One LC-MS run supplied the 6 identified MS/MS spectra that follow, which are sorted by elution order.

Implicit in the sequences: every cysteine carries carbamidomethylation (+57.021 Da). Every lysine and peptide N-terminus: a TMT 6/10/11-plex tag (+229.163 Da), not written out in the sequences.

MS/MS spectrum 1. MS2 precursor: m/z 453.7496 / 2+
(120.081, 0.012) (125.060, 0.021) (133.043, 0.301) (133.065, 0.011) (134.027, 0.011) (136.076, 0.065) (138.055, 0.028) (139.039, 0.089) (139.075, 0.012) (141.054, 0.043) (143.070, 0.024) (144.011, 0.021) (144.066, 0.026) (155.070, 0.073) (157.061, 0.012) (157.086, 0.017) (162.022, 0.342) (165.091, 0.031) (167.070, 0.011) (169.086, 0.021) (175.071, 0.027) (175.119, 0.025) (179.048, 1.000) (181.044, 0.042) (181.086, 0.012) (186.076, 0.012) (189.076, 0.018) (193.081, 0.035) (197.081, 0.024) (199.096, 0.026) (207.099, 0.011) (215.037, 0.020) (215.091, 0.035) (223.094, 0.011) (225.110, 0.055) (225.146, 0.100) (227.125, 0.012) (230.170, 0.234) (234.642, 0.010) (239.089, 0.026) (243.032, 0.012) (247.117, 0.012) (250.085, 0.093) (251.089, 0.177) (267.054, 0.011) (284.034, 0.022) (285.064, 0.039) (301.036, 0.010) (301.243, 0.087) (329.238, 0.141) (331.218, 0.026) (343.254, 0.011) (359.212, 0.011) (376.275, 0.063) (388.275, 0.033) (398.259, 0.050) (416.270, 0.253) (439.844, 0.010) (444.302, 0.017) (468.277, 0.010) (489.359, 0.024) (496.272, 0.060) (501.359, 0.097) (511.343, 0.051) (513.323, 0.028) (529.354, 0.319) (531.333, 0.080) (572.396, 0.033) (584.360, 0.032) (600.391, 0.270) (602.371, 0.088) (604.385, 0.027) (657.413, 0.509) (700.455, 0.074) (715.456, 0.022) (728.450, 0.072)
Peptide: VSLAGAC - 98%
Fragment assignments:
mz,ion
179.048,y1
657.413,b5
529.354,b3
133.043,imm(C(cam))
600.391,b4
416.270,b2
230.170,tag ion
329.238,b1
501.359,a3
250.085,y2
301.243,a1
700.455,a6
728.450,b6
511.343,b3-H2O
398.259,b2-H2O
388.275,a2
572.396,a4

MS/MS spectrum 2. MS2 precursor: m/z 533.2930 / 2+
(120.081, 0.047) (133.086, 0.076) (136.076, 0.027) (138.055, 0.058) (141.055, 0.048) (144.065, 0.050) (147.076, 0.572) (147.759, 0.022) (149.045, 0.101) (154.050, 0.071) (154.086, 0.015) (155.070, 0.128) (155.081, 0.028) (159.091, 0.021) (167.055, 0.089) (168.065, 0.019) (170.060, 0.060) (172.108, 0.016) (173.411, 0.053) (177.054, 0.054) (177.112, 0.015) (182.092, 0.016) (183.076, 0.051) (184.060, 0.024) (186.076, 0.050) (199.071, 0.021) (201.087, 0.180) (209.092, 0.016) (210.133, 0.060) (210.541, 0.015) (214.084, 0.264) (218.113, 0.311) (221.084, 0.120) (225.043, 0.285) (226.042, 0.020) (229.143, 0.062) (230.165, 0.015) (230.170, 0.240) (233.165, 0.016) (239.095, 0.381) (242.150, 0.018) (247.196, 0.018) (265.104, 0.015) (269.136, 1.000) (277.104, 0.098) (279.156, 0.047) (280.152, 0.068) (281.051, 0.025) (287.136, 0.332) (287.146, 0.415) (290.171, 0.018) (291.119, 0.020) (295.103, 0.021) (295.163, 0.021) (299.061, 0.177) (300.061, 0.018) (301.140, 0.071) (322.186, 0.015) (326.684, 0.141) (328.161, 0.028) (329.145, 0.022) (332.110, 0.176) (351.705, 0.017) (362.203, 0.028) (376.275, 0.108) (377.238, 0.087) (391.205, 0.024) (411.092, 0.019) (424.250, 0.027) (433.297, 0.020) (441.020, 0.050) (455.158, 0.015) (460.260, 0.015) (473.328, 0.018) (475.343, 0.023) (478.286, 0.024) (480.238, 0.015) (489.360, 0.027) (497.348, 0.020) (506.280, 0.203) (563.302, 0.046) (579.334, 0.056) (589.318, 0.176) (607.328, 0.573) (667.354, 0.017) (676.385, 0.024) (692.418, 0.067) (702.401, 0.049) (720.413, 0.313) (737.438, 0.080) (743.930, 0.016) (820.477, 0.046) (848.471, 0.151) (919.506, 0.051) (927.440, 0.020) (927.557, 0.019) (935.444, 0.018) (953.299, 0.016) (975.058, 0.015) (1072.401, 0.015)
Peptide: FETLQAQ - 98%
Fragment assignments:
mz,ion
607.328,b3
147.076,y1
720.413,b4
218.113,y2
230.170,tag ion
506.280,b2
201.087,y2-NH3
589.318,b3-H2O
848.471,b5
377.238,b1
692.418,a4
579.334,a3
919.506,b6
702.401,b4-H2O
120.081,imm(F)
820.477,a5
328.161,y3-H2O
478.286,a2
329.145,y3-NH3

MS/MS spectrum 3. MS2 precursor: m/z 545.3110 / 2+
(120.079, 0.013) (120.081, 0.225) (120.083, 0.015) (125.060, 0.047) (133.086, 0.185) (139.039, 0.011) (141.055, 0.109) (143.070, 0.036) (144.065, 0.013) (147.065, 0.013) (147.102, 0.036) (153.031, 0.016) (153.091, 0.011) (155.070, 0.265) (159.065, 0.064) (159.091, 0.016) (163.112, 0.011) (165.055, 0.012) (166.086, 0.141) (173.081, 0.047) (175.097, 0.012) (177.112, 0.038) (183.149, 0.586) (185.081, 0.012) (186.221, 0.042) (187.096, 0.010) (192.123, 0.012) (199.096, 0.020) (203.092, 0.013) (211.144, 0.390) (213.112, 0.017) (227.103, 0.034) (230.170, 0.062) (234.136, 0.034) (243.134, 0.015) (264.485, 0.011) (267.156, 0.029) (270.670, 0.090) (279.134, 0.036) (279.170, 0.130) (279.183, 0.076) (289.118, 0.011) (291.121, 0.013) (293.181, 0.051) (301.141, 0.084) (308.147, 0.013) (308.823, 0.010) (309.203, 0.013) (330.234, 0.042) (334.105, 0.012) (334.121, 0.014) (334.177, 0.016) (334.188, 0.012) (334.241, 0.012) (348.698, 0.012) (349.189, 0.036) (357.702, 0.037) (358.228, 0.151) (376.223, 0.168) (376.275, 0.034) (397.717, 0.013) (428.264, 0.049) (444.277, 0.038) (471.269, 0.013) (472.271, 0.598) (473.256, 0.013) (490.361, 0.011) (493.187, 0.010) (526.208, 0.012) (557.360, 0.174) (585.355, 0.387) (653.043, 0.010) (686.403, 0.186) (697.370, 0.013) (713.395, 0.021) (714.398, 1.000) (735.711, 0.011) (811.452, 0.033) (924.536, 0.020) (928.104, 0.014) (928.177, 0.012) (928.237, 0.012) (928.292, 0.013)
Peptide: QNLEPLF - 98%
Fragment assignments:
mz,ion
714.398,b4
472.271,b2
183.149,internal PL-CO
211.144,internal PL
585.355,b3
120.081,imm(F)
686.403,a4
557.360,a3
376.223,y3
358.228,b1
166.086,y1
279.170,y2
230.170,tag ion
330.234,a1
444.277,a2
227.103,internal EP
811.452,b5
924.536,b6
243.134,internal LE
697.370,b4-NH3

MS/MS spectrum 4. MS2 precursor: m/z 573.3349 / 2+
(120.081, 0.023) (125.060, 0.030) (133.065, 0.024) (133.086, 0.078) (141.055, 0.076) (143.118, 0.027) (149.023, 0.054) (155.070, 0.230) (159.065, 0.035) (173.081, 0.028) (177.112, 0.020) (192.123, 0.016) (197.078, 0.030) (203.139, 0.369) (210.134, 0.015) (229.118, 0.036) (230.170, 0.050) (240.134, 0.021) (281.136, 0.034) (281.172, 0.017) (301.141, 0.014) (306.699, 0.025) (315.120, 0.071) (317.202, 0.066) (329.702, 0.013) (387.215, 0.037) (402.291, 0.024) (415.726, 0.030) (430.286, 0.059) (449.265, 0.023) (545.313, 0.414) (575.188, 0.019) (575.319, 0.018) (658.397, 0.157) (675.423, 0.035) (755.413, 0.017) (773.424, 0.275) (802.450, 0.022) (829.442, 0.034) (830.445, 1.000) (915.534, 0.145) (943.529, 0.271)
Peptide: SLDLDGIIA - 99%
Fragment assignments:
mz,ion
830.445,b6
545.313,b3
203.139,y2
773.424,b5
943.529,b7
658.397,b4
915.534,a7
317.202,b1
430.286,b2
230.170,tag ion
229.118,internal LD
402.291,a2
802.450,a6
755.413,b5-H2O

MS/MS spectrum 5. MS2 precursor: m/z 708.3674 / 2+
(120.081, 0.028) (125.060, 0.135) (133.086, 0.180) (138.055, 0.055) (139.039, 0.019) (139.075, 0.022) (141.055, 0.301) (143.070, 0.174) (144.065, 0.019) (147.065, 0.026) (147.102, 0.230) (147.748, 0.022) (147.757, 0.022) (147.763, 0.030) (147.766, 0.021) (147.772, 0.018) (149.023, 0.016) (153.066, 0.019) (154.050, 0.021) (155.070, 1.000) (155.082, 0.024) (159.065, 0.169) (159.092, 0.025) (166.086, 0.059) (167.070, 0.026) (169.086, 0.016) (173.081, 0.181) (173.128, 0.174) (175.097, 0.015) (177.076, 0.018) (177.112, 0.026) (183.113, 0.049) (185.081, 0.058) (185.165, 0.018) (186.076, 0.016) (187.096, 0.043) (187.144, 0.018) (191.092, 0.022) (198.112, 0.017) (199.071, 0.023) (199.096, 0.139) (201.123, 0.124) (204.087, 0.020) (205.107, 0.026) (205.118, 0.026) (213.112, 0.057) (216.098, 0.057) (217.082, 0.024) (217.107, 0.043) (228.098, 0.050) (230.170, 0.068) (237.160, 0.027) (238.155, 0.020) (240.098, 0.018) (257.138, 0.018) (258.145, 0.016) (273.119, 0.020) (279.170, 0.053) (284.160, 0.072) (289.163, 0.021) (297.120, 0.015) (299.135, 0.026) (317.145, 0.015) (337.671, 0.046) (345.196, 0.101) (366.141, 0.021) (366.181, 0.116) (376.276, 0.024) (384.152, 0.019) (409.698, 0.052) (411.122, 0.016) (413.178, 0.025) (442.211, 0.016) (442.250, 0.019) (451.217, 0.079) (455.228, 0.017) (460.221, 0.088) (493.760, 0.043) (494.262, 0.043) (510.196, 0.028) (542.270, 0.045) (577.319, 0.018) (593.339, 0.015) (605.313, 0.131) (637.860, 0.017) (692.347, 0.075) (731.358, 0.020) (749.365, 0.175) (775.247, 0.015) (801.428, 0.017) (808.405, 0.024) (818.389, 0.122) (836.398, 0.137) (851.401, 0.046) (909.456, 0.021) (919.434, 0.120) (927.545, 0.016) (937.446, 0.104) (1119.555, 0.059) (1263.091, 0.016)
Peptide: DPYSGSTISLF - 99%
Fragment assignments:
mz,ion
749.365,b5
836.398,b6
605.313,b3
818.389,b6-H2O
919.434,b7-H2O
937.446,b7
345.196,b1
692.347,b4
230.170,tag ion
1119.555,b9-H2O
166.086,y1
279.170,y2
120.081,imm(F)
808.405,a6
909.456,a7
731.358,b5-H2O
442.250,b2
577.319,a3

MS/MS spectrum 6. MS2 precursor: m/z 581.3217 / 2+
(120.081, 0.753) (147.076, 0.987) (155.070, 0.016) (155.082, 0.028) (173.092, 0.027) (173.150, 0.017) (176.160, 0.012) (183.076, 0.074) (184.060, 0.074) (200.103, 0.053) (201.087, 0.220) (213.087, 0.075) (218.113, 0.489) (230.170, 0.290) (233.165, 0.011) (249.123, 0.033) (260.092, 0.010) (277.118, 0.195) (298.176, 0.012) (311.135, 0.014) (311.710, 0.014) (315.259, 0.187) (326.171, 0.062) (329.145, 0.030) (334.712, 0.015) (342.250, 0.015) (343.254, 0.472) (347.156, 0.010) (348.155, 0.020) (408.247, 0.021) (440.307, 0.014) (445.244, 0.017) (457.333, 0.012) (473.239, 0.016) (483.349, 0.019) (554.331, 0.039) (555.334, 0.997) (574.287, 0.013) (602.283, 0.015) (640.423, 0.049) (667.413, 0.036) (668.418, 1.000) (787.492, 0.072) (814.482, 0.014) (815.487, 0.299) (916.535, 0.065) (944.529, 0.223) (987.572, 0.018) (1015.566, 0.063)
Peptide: LPDIFEAQ - 99%
Fragment assignments:
mz,ion
668.418,b4
555.334,b3
147.076,y1
120.081,imm(F)
218.113,y2
343.254,b1
815.487,b5
230.170,tag ion
944.529,b6
201.087,y2-NH3
277.118,internal FE
315.259,a1
213.087,internal PD
787.492,a5
916.535,a6
1015.566,b7
326.171,internal PDI
200.103,y2-H2O
640.423,a4
249.123,internal FE-CO
329.145,y3-H2O
348.155,internal FEA
987.572,a7
473.239,internal PDIF
602.283,internal PDIFE
440.307,b2
347.156,y3

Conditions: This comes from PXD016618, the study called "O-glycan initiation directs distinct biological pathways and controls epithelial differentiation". Species sampled: Homo sapiens. Recorded for this sample: run type: fraction series; strain: HaCaT; material: keratinocyte cell line; extract: Jacalin lectin enriched desialylated O-glycopeptides; method: TMT10plex, Orbitrap Fusion, HCD/ETD; mixed conditions: wild type, GALNT1 knockout, GALNT2 knockout, GALNT3 knockout (three clones each); fraction: high pH fraction 4. Enzyme used for proteolysis: trypsin.